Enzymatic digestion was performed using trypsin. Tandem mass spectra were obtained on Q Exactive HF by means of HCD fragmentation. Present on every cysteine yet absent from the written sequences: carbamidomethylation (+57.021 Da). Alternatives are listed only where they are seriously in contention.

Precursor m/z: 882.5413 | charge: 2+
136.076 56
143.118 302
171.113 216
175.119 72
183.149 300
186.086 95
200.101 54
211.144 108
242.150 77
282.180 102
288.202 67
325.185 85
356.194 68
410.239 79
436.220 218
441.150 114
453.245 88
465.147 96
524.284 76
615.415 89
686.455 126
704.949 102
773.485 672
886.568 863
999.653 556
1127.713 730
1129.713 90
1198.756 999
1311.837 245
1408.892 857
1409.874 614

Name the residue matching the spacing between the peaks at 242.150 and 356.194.
The spacing comes out at 114.044. That corresponds to asparagine (N), residue mass 114.043.

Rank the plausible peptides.
GIANPIAQILSATLLLR
Assignment confidence: 0.99

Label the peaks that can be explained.
175.119 (y1) | 288.202 (y2) | 615.415 (y5) | 686.455 (y6) | 773.485 (y7) | 886.568 (y8) | 999.653 (y9) | 1127.713 (y10) | 1198.756 (y11) | 1311.837 (y12) | 1408.892 (y13) | 704.949 (y13^2+) | 171.113 (b2) | 242.150 (b3) | 356.194 (b4) | 453.245 (b5) | 436.220 (b5-NH3) | 143.118 (a2) | 183.149 (int PI-CO) | 186.086 (int AN) | 200.101 (int AQ) | 211.144 (int PI) | 282.180 (int PIA) | 325.185 (int NPI) | 410.239 (int PIAQ)

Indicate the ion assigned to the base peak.
The peak at m/z 1198.756 belongs to y11, i.e. the last 11 residues (AQILSATLLLR), charge 1+.

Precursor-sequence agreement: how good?
The calculated m/z equals 882.5407; accordingly, the error equals +0.6 ppm.

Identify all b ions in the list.
b2, b3, b4 and b5.

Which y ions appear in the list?
y1, y2, y5, y6, y7, y8, y9, y10, y11, y12 and y13.